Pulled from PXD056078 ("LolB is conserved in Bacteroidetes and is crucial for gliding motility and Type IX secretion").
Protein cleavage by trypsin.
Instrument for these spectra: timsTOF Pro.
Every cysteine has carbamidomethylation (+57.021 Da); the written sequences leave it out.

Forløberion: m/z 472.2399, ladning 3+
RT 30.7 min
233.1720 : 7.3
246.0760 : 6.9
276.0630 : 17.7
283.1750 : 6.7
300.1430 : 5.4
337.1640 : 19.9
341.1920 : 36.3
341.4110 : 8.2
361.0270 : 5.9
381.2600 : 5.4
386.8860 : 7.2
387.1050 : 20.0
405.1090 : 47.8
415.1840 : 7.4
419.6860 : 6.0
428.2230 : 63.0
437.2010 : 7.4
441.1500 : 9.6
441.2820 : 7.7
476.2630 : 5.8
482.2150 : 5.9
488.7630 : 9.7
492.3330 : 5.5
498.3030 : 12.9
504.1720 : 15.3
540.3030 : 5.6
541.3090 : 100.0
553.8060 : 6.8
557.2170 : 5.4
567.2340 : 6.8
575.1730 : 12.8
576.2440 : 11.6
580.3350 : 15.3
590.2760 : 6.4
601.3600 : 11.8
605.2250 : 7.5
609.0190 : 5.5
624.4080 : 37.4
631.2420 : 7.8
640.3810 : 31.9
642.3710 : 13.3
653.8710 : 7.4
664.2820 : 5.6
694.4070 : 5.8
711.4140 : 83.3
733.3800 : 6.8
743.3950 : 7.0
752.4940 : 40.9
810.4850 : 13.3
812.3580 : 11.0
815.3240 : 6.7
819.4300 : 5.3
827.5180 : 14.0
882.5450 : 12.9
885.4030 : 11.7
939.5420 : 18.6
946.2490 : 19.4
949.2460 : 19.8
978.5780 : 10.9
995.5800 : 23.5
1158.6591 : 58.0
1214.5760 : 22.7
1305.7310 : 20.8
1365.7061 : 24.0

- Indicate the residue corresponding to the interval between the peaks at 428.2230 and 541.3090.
  The residue matching the gap of 113.0860 is leucine or isoleucine (L/I), residue mass 113.0841.

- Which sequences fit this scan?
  {"SICDEVAVISHGK": 0.99}

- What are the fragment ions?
  y3 (341.1920) | internal-CDE (405.1090) | internal-DEVA (415.1840) | y4 (428.2230) | internal-CDEV (504.1720) | y5 (541.3090) | b5 (605.2250) | y6 (640.3810) | y7 (711.4140) | y8 (810.4850) | y9 (939.5420) | y11 (1214.5760)

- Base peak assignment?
  m/z 541.3090 represents y5, namely the last 5 residues (ISHGK), charge 1+.